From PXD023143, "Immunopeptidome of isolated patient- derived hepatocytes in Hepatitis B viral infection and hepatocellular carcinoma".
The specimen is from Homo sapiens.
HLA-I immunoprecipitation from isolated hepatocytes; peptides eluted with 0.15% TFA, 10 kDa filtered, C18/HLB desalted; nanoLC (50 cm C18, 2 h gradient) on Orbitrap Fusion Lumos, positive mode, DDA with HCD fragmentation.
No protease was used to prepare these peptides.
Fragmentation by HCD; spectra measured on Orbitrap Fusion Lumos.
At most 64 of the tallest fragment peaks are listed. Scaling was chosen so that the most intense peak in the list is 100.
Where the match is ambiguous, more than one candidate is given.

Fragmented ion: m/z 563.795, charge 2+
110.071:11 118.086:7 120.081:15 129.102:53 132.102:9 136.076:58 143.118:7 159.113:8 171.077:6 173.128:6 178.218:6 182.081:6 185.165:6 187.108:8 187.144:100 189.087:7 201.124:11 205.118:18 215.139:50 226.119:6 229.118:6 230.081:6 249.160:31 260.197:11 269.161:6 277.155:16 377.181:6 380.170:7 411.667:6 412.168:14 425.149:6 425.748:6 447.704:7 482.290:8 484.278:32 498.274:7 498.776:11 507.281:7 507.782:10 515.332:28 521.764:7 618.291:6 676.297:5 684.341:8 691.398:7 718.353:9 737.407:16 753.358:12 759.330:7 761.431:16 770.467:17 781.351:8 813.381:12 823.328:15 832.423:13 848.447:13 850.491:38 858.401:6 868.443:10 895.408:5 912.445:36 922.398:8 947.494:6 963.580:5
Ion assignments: 132.102 = y1, 136.076 = imm(Y), 187.144 = a2, 215.139 = b2, 277.155 = y2-18, 425.149 = int(M(+15.99)NY), 684.341 = y5, 813.381 = y6, 832.423 = b7, 848.447 = y7-64, 912.445 = y7
Hits:
#1 TLVEKM(+15.99)NYI	0.99
PTMs: oxidation on M6
Theoretical neutral mass: 1125.5740 Da
Backbone bonds with an ion: 5 of 8
Protein: 4-hydroxyphenylpyruvate dioxygenase (HPD, P32754)
Location: 145-153
Organism: Homo sapiens
Order not fixed by the main ion series: T1-L2, K5-N7